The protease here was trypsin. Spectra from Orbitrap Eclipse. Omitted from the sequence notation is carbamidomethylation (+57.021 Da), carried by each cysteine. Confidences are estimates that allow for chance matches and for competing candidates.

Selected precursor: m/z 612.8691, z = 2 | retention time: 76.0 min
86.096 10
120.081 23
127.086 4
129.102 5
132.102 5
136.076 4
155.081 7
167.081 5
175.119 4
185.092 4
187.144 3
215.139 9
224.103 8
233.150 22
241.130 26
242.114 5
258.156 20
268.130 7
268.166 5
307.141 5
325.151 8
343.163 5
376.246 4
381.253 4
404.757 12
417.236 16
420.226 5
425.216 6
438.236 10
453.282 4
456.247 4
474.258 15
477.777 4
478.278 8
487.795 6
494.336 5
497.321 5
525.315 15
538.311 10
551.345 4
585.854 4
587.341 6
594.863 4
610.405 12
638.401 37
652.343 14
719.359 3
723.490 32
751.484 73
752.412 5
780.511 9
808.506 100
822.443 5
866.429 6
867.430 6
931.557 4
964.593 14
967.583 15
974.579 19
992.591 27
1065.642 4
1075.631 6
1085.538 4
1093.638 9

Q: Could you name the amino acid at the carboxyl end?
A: L/I, that is, leucine or isoleucine.

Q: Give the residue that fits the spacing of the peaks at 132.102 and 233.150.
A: The spacing comes out at 101.048. That corresponds to threonine (T), residue mass 101.048.

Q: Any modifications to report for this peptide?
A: No modification to report.

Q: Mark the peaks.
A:
y1: 132.10
y2: 233.15
y4: 417.24
y5: 474.26
y6: 587.34
y10: 967.58
b2: 258.16
b5: 525.32
b6: 638.40
b7: 751.48
b7^2: 376.25
b8: 808.51
b8^2: 404.76
b9^2: 453.28
b10: 992.59
b11: 1093.64
y2-H2O: 215.14
y5-H2O: 456.25
b2-NH3: 241.13
b10-H2O: 974.58
b10-H2O^2: 487.80
b11-H2O: 1075.63
a5: 497.32
a6: 610.41
a7: 723.49
a8: 780.51
a10: 964.59
a11: 1065.64
int. PG-CO: 127.09
int. PG: 155.08
int. PS-H2O: 167.08
int. PS: 185.09
int. GPS-H2O: 224.10
int. GPS: 242.11
int. PGL: 268.17
int. GPST: 343.16
int. PGLL: 381.25
int. PGLLL: 494.34
imm. L/I: 86.10

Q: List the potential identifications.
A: TRPGLLLGPSTL
Reliability: secure
Apparently also in the isolation window: KLSESSSFFAVNLYSR (3+), giving y1 175.12, y3 425.22, y5 652.34, b7 719.36, y7 822.44, b8 866.43